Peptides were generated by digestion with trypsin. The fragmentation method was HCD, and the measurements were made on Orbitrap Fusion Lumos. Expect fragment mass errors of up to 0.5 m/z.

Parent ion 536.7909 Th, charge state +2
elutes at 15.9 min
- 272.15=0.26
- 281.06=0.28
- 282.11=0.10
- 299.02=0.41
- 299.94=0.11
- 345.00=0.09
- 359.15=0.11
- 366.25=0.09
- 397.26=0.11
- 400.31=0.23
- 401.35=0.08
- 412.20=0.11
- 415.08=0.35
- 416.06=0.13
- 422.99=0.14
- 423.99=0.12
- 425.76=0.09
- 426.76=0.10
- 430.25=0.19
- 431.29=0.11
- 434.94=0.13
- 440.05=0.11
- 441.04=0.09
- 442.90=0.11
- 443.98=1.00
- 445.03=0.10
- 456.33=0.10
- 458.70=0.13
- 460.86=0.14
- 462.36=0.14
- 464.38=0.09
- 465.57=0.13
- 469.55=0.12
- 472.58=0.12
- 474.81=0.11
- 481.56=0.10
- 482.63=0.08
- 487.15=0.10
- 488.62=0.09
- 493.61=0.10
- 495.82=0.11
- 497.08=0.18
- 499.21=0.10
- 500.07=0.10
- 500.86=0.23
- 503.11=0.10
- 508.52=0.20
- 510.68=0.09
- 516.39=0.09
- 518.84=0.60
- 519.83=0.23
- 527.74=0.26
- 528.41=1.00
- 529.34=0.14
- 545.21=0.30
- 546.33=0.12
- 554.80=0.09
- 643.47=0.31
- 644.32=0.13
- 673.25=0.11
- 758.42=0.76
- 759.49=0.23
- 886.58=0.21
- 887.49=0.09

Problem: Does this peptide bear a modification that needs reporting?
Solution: Nope.

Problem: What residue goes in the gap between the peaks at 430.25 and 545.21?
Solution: A difference of 114.96 is observed; it matches aspartate (D), residue mass 115.03.

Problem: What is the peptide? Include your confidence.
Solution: GEKDDKKPR (firm)

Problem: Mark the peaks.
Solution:
* 272.15 = y2
* 400.31 = y3
* 528.41 = y4
* 643.47 = y5
* 758.42 = y6
* 886.58 = y7
* 443.98 = y7^2+
* 430.25 = b4
* 545.21 = b5
* 673.25 = b6
* 412.20 = b4-18
* 527.74 = precursor-18^2+
* 401.35 = y3 M+1
* 529.34 = y4 M+1
* 546.33 = b5 M+1
* 644.32 = y5 M+1
* 759.49 = y6 M+1
* 887.49 = y7 M+1